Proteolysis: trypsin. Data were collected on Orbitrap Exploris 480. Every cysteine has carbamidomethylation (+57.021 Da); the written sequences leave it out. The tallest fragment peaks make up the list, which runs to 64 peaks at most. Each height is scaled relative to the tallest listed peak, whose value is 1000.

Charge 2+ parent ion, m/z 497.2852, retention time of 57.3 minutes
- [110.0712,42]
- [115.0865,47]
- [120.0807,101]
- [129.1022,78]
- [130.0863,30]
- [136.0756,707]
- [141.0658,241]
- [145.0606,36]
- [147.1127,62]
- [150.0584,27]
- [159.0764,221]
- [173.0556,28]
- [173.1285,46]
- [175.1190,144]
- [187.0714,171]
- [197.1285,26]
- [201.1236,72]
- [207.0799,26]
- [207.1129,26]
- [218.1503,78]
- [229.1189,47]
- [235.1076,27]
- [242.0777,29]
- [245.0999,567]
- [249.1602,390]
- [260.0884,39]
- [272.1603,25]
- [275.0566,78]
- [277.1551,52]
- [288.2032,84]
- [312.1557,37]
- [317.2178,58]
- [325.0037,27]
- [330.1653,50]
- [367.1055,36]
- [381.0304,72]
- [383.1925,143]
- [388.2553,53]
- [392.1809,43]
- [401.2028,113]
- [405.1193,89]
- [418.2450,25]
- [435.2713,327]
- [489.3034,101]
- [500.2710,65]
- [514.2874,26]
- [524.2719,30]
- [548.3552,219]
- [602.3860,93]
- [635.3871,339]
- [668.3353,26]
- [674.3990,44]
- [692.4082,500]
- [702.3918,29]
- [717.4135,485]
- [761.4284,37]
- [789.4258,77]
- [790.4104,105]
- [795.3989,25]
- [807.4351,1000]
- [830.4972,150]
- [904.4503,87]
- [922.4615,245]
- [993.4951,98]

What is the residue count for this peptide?
Residue count: 9.

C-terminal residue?
It is lysine (K).

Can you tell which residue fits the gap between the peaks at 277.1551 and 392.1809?
The residue matching the gap of 115.0258 is aspartate (D), residue mass 115.0269.

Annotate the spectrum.
147.11  y1 +K
218.15  y2 +A
317.22  y3 +V
388.26  y4 +A
489.30  y5 +T
602.39  y6 +I
717.41  y7 +D
830.50  y8 +L
277.16  b2 +YL
392.18  b3 +D
129.10  y1-18
130.09  y1-17
201.12  y2-17
249.16  a2
272.16  internal TAV
312.16  internal DIT-18
330.17  internal DIT
401.20  internal DITA
136.08  Imm-Y

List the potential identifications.
YLDITAVAK
Est. probability: 0.99

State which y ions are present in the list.
y1, y2, y3, y4, y5, y6, y7 and y8.

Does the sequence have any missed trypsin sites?
It has none.

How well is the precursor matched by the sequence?
With a calculated m/z of 497.2844, the error comes to +1.6 ppm.

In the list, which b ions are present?
b2 and b3.